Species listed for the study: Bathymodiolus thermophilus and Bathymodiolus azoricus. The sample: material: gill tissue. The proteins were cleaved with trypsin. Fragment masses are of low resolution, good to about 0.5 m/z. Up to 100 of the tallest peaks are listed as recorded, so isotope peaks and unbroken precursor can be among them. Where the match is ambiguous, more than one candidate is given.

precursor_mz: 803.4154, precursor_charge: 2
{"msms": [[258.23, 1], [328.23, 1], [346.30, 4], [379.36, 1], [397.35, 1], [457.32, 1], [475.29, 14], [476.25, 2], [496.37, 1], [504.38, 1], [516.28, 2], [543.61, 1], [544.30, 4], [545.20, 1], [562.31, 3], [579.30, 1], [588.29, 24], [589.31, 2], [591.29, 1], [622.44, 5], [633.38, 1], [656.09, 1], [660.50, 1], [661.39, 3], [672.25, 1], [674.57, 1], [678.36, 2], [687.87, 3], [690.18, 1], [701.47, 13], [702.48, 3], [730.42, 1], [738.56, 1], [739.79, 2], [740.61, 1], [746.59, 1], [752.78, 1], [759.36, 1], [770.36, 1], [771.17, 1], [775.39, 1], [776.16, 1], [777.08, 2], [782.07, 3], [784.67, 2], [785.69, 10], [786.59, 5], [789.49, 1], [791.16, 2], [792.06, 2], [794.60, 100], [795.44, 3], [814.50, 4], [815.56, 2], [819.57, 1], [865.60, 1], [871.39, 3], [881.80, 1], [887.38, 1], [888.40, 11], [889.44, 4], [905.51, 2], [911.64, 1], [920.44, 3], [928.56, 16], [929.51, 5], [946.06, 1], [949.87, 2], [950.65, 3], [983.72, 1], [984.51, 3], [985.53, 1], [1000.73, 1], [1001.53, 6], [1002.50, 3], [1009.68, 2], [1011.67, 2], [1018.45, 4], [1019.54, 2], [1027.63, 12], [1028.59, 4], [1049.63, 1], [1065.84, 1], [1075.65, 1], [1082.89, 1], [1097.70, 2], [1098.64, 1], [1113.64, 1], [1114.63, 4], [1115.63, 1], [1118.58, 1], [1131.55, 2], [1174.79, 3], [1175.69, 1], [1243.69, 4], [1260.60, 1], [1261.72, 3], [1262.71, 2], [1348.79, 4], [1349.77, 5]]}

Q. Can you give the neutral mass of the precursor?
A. 1604.816 Da. Working: subtract the proton mass 1.00728 from the m/z, then multiply by 2.

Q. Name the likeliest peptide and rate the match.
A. QESSFVNLLLENGR (0.99)

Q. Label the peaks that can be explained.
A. 346.30 (y3), 475.29 (y4), 476.25 (y4 iso1), 562.31 (b5-NH3), 588.29 (y5), 589.31 (y5 iso1), 661.39 (b6-NH3), 678.36 (b6), 701.47 (y6), 702.48 (y6 iso1), 794.60 (precursor-H2O++), 814.50 (y7), 815.56 (y7 iso1), 888.40 (b8-NH3), 889.44 (b8-NH3 iso1), 905.51 (b8), 928.56 (y8), 929.51 (y8 iso1), 1001.53 (b9-NH3), 1002.50 (b9-NH3 iso1), 1018.45 (b9), 1019.54 (b9 iso1), 1027.63 (y9), 1028.59 (y9 iso1), 1114.63 (b10-NH3), 1115.63 (b10-NH3 iso1), 1131.55 (b10), 1174.79 (y10), 1175.69 (y10 iso1), 1261.72 (y11), 1262.71 (y11 iso1), 1348.79 (y12)